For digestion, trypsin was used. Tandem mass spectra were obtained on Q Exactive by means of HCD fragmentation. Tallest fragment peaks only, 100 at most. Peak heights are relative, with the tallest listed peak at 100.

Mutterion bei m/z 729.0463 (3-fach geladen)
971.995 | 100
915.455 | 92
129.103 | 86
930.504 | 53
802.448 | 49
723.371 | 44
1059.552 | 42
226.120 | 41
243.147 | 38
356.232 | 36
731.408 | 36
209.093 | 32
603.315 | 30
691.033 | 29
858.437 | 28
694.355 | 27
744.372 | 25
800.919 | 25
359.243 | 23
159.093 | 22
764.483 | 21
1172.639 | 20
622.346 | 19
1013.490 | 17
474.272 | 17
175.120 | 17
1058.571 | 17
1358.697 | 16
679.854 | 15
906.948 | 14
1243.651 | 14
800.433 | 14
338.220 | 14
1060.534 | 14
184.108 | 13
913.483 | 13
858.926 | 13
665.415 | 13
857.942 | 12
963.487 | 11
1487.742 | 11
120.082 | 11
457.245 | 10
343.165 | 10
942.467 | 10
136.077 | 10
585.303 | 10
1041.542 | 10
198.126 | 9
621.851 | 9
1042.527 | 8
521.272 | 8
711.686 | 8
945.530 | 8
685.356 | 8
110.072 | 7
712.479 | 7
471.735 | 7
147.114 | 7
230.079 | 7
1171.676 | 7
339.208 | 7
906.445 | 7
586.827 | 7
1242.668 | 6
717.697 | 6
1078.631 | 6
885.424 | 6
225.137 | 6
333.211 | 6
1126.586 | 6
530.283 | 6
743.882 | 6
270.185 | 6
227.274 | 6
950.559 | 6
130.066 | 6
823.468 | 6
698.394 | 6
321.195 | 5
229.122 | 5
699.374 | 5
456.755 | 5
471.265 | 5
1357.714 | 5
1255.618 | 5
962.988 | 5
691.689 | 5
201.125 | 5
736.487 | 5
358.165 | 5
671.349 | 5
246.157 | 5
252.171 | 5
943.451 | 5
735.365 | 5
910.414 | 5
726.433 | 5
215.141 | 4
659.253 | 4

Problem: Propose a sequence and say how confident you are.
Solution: NKLNDLEDALQ[Deamidated]QAKEDLAR
How sure: almost certain
Could also be: n/a

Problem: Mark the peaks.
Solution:
* 175.120 = y1
* 225.137 = b2-H2O
* 226.120 = b2-NH3
* 229.122 = y4-NH3^2
* 230.079 = internal-ND
* 243.147 = b2
* 246.157 = y2
* 338.220 = b3-H2O
* 339.208 = b3-NH3
* 343.165 = internal-LND
* 356.232 = b3
* 358.165 = internal-DLE
* 359.243 = y3
* 456.755 = y8-H2O^2
* 457.245 = y4-NH3
* 471.735 = b8^2
* 474.272 = y4
* 521.272 = y9-H2O^2
* 530.283 = y9^2
* 585.303 = b5
* 586.827 = y10^2
* 603.315 = y5
* 622.346 = y11^2
* 671.349 = y12-NH3^2
* 679.854 = y12^2
* 691.033 = y18^3
* 698.394 = b6
* 723.371 = prec-NH3^3
* 731.408 = y6
* 735.365 = y13-H2O^2
* 744.372 = y13^2
* 800.919 = y14^2
* 802.448 = y7
* 858.437 = y15^2
* 906.445 = y16-H2O^2
* 906.948 = y16-NH3^2
* 913.483 = y8-NH3
* 915.455 = y16^2
* 930.504 = y8
* 942.467 = b8
* 962.988 = y17-H2O^2
* 963.487 = y17-NH3^2
* 971.995 = y17^2
* 1013.490 = b9
* 1041.542 = y9-H2O
* 1042.527 = y9-NH3
* 1059.552 = y9
* 1126.586 = b10
* 1172.639 = y10
* 1255.618 = b11
* 1358.697 = y12
* 1487.742 = y13